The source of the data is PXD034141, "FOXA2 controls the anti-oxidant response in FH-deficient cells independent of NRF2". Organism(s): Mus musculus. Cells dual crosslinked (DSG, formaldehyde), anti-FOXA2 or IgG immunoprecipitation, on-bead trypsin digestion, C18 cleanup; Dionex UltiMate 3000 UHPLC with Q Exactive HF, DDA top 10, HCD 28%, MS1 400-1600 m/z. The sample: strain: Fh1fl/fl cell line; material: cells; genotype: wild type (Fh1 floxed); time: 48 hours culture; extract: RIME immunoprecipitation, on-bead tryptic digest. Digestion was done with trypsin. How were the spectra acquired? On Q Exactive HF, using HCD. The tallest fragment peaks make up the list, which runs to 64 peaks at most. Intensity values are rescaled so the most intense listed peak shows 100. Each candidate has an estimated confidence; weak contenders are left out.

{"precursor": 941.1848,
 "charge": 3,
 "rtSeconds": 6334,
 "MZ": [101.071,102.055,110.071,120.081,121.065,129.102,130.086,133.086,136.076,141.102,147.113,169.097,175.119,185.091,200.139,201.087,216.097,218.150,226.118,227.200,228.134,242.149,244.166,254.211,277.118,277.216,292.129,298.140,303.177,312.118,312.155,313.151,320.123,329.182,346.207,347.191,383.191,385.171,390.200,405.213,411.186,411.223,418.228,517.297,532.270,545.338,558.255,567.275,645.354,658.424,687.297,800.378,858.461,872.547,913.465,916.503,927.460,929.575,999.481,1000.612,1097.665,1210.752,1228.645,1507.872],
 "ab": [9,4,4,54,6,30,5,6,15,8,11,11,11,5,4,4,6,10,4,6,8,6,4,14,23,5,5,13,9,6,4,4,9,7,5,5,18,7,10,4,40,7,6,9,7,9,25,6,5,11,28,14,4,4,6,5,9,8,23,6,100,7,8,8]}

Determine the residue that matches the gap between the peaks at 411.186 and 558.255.
A residue mass of 147.068, that of phenylalanine (F), matches the observed gap of 147.069.

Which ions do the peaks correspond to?
175.119 [y1], 545.338 [y5], 658.424 [y6], 872.547 [y8], 929.575 [y9], 1000.612 [y10], 1097.665 [y11], 1210.752 [y12], 1507.872 [y15], 312.118 [b3], 411.186 [b4], 558.255 [b5], 687.297 [b6], 800.378 [b7], 913.465 [b8], 383.191 [a4], 141.102 [internal-PA-CO], 169.097 [internal-PA], 185.091 [internal-SP], 201.087 [internal-EA], 226.118 [internal-PAG], 228.134 [internal-LGG], 277.118 [internal-FE], 298.140 [internal-PAE], 385.171 [internal-SPAE], 390.200 [internal-FEL], 411.223 [internal-PAEI], 101.071 [Q immonium], 102.055 [E immonium], 120.081 [F immonium]

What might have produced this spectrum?
(pyro)-QEAVFELLGGISSPAEIPAGTILGLTVR
Confidence: 99%
Alternative assignments: none in contention

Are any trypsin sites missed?
Count: 0.

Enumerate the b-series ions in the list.
b3, b4, b5, b6, b7 and b8.